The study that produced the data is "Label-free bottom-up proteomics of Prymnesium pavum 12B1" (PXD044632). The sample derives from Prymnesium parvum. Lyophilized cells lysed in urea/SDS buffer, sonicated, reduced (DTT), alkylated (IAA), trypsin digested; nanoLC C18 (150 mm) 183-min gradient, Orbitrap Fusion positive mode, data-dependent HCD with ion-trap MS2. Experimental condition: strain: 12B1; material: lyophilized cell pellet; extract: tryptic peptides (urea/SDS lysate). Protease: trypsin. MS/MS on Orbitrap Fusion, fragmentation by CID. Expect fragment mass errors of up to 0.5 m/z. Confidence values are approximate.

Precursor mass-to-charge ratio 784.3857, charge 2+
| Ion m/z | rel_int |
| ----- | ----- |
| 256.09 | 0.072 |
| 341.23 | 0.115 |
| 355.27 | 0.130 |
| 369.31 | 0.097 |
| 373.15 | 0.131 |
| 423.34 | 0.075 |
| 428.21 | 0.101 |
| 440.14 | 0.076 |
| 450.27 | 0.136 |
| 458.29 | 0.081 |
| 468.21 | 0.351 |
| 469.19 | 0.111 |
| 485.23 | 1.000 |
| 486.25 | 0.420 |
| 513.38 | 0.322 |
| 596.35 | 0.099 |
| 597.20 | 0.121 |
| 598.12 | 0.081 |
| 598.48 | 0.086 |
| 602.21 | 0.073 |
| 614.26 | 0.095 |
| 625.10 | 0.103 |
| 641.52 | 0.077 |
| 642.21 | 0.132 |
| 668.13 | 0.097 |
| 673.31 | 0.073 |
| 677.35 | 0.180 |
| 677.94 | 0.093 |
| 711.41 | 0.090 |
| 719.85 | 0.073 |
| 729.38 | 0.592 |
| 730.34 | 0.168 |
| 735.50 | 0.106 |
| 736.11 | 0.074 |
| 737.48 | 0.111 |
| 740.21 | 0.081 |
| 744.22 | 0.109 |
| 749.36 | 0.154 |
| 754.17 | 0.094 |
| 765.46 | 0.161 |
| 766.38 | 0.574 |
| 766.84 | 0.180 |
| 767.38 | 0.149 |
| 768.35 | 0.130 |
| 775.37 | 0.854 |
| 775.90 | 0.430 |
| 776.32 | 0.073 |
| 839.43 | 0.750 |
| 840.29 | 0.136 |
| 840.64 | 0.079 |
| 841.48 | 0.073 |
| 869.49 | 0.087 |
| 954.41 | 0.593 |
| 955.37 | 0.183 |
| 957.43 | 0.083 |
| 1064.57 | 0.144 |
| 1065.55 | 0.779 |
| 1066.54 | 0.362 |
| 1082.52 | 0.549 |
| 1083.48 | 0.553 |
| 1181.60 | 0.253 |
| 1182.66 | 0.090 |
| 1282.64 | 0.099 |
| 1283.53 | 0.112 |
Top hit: ITATVQDGPSIGSANH (confidence 0.99)
PTMs: none
Matched intensity: 60%
Bonds covered: 9 of 15
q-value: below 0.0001
Source protein: Dynein axonemal intermediate chain 4 (AB1Y20_023715, A0AB34JE85)
Location: 774-789
Taxon: Prymnesium parvum
Measured neutral mass: 1566.757 Da
Residues whose order the peaks leave open: I1-T2, G8-I11, A14-H16
Labelled peaks: {"341.23": "y3", "369.31": "b4-H2O", "428.21": "y4", "458.29": "a5", "468.21": "b5-H2O or y5-NH3", "485.23": "y5", "596.35": "b6-H2O", "614.26": "b6", "677.35": "y14++", "711.41": "b7-H2O", "729.38": "b7", "730.34": "b7 M+1", "775.37": "parent-H2O++", "839.43": "y9", "840.29": "y9 M+1", "954.41": "y10", "955.37": "y10 M+1", "1065.55": "b11-H2O", "1066.54": "b11-H2O M+1", "1082.52": "y11", "1083.48": "b11", "1181.60": "y12", "1182.66": "y12 M+1", "1282.64": "y13"}